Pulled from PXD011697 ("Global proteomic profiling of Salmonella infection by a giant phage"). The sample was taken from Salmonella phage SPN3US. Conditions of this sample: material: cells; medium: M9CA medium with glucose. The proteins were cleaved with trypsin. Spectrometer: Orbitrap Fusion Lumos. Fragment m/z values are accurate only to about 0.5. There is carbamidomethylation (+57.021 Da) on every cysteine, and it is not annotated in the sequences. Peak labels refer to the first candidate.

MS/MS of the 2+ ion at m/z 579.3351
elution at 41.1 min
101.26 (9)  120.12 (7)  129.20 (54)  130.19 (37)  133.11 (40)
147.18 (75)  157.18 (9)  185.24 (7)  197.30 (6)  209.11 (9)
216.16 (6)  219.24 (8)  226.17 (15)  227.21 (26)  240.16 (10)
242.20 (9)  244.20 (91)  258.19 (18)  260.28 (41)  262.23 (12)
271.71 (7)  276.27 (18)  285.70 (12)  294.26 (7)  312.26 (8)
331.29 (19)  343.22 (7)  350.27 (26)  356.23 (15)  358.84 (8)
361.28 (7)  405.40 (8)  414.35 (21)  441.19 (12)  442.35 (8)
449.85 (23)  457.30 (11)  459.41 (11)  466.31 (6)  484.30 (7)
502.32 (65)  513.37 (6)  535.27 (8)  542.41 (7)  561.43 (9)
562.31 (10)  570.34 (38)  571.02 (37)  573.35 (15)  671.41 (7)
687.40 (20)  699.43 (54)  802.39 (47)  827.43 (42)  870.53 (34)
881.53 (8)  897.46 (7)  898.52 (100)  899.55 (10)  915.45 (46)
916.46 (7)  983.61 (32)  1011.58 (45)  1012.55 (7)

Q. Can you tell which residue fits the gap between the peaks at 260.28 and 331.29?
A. For a gap of 71.01, the match is alanine (A), with residue mass 71.04.

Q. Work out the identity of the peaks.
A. 129.20 a1, 147.18 y1, 242.20 y2-18, 260.28 y2, 285.70 b5^2 or y5-18^2, 331.29 y3, 350.27 b6^2, 414.35 b7^2, 449.85 b8^2, 457.30 b4, 459.41 y4, 542.41 a5, 671.41 a6, 699.43 b6, 827.43 b7, 881.53 b8-17, 898.52 b8, 899.55 b8 M+1, 1011.58 b9, 1012.55 b9 M+1

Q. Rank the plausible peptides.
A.
* RVNSIEQALK (secure)

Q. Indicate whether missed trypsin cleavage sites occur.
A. 1; cleavage was missed after R1.

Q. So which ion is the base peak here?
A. At m/z 898.52 the ion is b8, which denotes the first 8 residues (RVNSIEQA), charge 1+.

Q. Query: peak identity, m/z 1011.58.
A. For m/z 1011.58, the assignment is b9: the first 9 residues (RVNSIEQAL), charge 1+.

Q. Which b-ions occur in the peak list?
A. b4, b6, b7, b8 and b9.